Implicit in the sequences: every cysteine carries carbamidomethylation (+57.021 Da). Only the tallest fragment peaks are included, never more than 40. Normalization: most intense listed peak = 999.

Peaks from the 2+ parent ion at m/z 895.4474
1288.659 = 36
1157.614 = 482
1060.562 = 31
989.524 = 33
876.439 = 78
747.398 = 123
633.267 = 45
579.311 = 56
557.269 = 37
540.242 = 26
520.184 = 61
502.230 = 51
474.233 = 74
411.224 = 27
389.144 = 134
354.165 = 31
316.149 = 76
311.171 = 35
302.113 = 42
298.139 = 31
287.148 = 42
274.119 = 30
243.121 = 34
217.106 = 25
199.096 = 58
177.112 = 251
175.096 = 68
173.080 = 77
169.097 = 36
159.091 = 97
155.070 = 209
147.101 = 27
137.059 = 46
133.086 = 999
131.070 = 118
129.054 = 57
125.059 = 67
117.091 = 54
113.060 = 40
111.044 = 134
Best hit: ISDWMPAIEPTSSISR (90%)
Chemical formula: C78H124N20O26S | Stretches of unproven order: I1-D3, P10-R16
Explained peaks: 747.398 y7 | 876.439 y8 | 989.524 y9 | 1060.562 y10 | 1157.614 y11 | 579.311 y11(2+) | 1288.659 y12 | 316.149 b3 | 502.230 b4 | 633.267 b5 | 298.139 b3-H2O | 474.233 a4 | 389.144 internal SDW | 411.224 internal PAIE | 520.184 internal SDWM | 159.091 immonium W

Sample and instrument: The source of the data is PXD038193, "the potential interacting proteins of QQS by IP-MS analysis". The specimen is from Arabidopsis thaliana. Experimental condition: material: anthers; time: flower stage 12-15; genotype: QQS overexpression (35S:QQS-GFP); extract: anti-GFP immunoprecipitation. The proteins had been digested by trypsin. For these measurements the instrument was LTQ and fragmentation was done by HCD.